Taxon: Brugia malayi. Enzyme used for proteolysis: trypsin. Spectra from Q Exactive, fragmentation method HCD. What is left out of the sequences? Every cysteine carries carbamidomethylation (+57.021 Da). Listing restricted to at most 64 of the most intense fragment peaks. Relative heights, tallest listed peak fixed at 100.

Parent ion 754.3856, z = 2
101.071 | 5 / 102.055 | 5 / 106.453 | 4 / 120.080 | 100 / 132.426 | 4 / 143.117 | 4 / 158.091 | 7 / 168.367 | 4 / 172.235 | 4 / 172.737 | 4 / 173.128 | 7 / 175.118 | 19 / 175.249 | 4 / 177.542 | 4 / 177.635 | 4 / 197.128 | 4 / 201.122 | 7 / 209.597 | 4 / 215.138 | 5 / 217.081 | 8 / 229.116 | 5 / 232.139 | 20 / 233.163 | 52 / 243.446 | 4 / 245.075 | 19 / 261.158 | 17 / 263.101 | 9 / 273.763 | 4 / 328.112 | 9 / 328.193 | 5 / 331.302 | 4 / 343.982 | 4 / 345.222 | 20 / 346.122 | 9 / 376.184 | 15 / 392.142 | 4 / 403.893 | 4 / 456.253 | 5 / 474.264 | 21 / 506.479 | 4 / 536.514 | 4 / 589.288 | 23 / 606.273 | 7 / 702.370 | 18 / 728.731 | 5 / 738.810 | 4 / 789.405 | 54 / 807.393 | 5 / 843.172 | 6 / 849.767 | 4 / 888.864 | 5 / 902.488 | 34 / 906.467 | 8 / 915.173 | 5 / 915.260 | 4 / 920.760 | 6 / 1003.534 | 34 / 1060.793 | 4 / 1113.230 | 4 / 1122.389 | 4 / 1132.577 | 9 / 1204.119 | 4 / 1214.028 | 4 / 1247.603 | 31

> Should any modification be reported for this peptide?
Negative.

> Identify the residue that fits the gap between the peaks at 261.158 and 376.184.
The match is aspartate (D): gap 115.026, residue mass 115.027.

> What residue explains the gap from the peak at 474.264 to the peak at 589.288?
The match is aspartate (D): gap 115.024, residue mass 115.027.

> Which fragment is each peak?
- 102.055: immonium E
- 120.080: immonium F
- 158.091: y_1-NH3
- 173.128: int. LS-CO
- 175.118: y_1
- 197.128: int. TL-H2O
- 201.122: int. LS
- 215.138: int. TL
- 217.081: int. DE-CO
- 229.116: int. LD
- 232.139: y_2
- 233.163: a_2
- 245.075: int. DE
- 261.158: b_2
- 263.101: int. FD
- 328.112: int. DET-H2O
- 328.193: y_3-NH3
- 345.222: y_3
- 346.122: int. DET
- 376.184: b_3
- 392.142: int. FDE
- 456.253: y_4-H2O
- 474.264: y_4
- 589.288: y_5
- 606.273: b_5
- 702.370: y_6
- 789.405: y_7
- 902.488: y_8
- 1003.534: y_9
- 1132.577: y_10
- 1247.603: y_11

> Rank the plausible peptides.
LFDETLSLDEIGR
Match probability: 99%

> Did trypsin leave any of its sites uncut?
None were missed.